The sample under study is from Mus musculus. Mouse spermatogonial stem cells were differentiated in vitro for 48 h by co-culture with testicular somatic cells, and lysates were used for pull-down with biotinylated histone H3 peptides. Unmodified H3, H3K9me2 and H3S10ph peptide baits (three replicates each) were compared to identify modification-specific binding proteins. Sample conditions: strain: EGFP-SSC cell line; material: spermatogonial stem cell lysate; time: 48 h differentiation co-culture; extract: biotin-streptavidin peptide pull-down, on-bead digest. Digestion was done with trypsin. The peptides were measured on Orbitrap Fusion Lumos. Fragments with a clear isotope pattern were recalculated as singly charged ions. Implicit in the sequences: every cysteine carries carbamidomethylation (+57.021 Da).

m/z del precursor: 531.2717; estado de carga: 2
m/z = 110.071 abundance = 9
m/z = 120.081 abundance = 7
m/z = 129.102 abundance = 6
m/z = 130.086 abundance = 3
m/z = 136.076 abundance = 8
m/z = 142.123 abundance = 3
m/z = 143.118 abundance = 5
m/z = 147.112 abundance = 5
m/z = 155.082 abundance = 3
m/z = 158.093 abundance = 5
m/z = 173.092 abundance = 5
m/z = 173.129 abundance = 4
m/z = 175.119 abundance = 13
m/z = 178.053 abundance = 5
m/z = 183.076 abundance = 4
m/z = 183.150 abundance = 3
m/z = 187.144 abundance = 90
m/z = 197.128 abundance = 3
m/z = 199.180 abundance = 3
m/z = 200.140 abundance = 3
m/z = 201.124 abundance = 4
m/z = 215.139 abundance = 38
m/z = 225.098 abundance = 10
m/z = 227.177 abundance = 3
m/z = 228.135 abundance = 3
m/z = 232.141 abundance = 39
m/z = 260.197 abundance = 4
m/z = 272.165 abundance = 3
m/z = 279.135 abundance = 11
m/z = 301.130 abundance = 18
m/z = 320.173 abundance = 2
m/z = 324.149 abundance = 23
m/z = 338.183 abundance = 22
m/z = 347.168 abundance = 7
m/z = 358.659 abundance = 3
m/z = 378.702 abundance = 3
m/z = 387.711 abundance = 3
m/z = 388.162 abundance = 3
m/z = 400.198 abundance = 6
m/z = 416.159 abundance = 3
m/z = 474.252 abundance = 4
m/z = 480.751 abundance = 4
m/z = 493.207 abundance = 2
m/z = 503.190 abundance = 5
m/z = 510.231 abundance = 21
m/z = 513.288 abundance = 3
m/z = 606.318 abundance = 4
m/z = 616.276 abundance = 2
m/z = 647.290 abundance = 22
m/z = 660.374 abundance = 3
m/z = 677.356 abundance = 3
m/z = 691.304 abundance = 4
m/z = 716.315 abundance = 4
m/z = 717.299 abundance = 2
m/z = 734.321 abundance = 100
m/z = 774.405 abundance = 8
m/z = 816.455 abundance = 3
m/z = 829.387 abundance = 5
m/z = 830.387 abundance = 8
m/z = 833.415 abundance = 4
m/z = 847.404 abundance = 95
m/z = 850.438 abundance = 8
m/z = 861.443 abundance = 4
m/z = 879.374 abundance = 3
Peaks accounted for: 110.071 [imm H] | 136.076 [imm Y] | 158.093 [y1-NH3] | 173.129 [IS-CO internal] | 175.119 [y1] | 187.144 [a2] | 197.128 [b2-H2O] | 199.180 [II-CO internal] | 201.124 [IS internal] | 215.139 [b2] | 225.098 [SH internal] | 227.177 [II internal] | 232.141 [y2] | 301.130 [HY internal] | 320.173 [ISH-H2O internal] | 324.149 [y5^2+] | 338.183 [ISH internal] | 347.168 [y3] | 358.659 [y6-H2O^2+] | 388.162 [SHY internal] | 416.159 [HYD internal] | 480.751 [y8^2+] | 493.207 [y4-NH3] | 503.190 [SHYD internal] | 510.231 [y4] | 647.290 [y5] | 716.315 [y6-H2O] | 717.299 [y6-NH3] | 734.321 [y6] | 830.387 [y7-NH3] | 847.404 [y7]
Candidates, best first:
1. TIISHYDGR	99%
Calculated monoisotopic mass: 1060.5302 Da
Error: -1.2 ppm
Share of listed intensity explained: 80%
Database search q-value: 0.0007
Measured neutral mass: 1060.529 Da
Cleavage: one end was not made by the enzyme